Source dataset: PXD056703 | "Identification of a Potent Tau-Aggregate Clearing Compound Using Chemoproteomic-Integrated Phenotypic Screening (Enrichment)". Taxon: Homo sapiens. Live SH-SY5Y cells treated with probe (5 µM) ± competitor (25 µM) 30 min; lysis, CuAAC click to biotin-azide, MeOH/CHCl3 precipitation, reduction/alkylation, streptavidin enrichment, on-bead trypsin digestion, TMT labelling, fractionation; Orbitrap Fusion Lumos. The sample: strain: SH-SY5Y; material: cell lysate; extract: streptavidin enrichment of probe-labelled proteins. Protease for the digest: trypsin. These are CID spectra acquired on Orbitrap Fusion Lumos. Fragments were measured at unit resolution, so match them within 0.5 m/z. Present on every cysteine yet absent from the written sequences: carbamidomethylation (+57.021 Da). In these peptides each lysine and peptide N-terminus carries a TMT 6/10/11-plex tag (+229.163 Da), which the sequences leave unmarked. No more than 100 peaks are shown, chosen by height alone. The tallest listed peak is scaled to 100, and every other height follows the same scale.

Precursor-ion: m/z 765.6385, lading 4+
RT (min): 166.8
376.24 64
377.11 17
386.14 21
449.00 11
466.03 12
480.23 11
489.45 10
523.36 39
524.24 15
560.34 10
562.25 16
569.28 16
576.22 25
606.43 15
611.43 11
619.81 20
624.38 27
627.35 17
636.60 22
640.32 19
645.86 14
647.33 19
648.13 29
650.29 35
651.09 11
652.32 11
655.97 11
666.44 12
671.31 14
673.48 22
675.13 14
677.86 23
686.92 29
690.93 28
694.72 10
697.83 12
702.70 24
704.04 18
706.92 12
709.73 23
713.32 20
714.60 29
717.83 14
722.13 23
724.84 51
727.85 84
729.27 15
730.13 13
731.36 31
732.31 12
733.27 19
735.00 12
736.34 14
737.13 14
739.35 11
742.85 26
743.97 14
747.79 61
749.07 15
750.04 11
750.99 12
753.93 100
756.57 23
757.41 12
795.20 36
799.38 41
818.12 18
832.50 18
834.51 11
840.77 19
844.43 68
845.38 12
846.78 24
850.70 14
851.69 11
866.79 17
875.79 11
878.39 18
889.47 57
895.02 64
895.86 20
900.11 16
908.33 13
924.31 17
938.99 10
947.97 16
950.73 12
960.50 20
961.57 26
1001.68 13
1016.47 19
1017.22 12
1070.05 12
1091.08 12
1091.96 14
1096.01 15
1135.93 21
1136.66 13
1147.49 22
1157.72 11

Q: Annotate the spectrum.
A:
376.24,y1 +K
523.36,y2 +F
624.38,y3 +T
1157.72,y8
818.12,y12++
832.50,b5
961.57,b6 +E
1147.49,b8 +GE
795.20,b11++ +YDY
844.43,b12++ +V
895.02,b13++ +T
1016.47,b15++ +NE
377.11,y1 isotope
524.24,y2 isotope

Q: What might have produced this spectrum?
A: LIDNFEGEYDYVTNEGTVFTFK
Estimated probability: 99%

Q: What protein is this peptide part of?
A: Prolyl endopeptidase (PREP, P48147), residues 282 to 303.